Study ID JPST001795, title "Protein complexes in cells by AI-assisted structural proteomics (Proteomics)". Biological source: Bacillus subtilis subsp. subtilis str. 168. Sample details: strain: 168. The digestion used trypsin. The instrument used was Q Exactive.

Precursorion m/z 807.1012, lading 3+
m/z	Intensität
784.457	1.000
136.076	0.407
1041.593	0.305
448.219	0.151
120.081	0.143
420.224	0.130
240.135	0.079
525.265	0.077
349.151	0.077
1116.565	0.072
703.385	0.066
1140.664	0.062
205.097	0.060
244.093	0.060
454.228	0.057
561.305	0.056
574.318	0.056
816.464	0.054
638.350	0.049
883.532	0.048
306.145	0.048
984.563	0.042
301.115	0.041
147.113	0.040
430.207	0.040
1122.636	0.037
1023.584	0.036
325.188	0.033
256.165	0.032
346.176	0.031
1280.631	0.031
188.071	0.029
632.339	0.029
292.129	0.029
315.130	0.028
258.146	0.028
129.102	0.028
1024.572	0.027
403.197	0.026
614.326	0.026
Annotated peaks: Imm-F = 120.08; y1-H2O = 129.10; Imm-Y = 136.08; y1 = 147.11; internal GF = 205.10; internal VGT-H2O = 240.14; internal NE = 244.09; internal IAA = 256.17; internal VGT = 258.15; b3 = 292.13; internal NEG = 301.12; internal NEA = 315.13; internal PLN = 325.19; b4 = 349.15; a5 = 420.22; b5-H2O = 430.21; b5 = 448.22; internal PLNE = 454.23; internal PLNEA = 525.27; b6 = 561.31; y5 = 574.32; b7-H2O = 614.33; b7 = 632.34; internal PLNEAL = 638.35; b8 = 703.39; y7 = 784.46; b9 = 816.46; y8 = 883.53; y9 = 984.56; y10-H2O = 1023.58; y10-NH3 = 1024.57; y10 = 1041.59; b12 = 1116.57; y11 = 1140.66
Match: SGFGVIAAINEGYVGTVPLNEALK (confidence 99%)
Elemental formula: C110H175N27O34; Theoretical neutral mass: 2418.2795 Da; Precursor mass error: +0.9 ppm; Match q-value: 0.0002; Organism: Bacillus subtilis; Observed mass: 2418.282 Da